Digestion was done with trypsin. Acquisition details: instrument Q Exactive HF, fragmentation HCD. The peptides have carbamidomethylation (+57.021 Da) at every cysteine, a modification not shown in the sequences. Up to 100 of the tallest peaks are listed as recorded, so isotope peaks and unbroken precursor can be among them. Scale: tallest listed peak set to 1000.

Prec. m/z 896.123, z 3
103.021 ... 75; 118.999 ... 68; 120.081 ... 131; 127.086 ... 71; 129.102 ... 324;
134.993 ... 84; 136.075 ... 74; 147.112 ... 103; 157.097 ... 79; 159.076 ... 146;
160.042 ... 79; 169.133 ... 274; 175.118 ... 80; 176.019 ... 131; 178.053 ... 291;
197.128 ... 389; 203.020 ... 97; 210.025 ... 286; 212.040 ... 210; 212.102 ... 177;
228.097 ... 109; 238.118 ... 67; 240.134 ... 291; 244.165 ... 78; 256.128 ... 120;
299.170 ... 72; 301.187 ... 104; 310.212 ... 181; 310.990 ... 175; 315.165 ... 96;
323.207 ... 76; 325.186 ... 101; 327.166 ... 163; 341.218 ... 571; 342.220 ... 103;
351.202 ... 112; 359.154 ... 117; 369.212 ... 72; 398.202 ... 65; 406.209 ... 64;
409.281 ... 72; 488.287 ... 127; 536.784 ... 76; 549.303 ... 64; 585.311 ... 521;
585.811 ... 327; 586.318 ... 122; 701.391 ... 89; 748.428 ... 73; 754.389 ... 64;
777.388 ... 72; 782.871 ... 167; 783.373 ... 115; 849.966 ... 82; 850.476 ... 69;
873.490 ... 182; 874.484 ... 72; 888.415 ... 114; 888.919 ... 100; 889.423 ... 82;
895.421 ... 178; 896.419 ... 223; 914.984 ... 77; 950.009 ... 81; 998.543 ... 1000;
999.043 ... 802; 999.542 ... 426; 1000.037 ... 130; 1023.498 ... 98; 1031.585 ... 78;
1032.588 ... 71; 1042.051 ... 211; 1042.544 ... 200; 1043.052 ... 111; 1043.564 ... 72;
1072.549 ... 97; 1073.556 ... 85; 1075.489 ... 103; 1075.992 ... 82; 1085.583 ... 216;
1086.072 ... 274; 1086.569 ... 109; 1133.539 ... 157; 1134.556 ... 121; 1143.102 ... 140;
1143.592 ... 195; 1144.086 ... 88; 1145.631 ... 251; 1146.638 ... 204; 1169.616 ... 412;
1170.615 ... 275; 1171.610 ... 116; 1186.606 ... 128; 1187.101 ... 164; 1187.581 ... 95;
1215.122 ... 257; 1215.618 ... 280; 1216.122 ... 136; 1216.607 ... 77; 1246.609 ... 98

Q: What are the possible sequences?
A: ASVGSDSSPAEQTVLATLRDSVAAPTR - 99%

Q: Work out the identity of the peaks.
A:
  159.076 b_2
  175.118 y_1
  238.118 int SPA-H2O
  240.134 b_3-H2O
  256.128 int SPA
  299.170 y_6-NH3(2+)
  315.165 b_4
  351.202 y_7(2+)
  359.154 int EQT
  585.311 y_11-NH3(2+)
  585.811 y_11-NH3(2+)+i
  586.318 y_11-NH3(2+)+2i
  701.391 y_7
  849.966 y_16(2+)
  950.009 y_18(2+)
  998.543 y_19(2+)
  999.043 y_19(2+)+i
  999.542 y_19(2+)+2i
  1000.037 y_19(2+)+3i
  1042.051 y_20(2+)
  1042.544 y_20(2+)+i
  1043.052 y_20(2+)+2i
  1085.583 y_21(2+)
  1143.102 y_22(2+)
  1169.616 y_11-NH3
  1170.615 y_11-NH3+i
  1171.610 y_11-NH3+2i
  1186.606 y_23(2+)
  1187.101 y_23(2+)+i
  1215.122 y_24(2+)
  1215.618 y_24(2+)+i
  1216.122 y_24(2+)+2i

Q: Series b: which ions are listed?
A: b2 and b4.

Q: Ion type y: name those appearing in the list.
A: y1, y7, y16, y18, y19, y20, y21, y22, y23 and y24.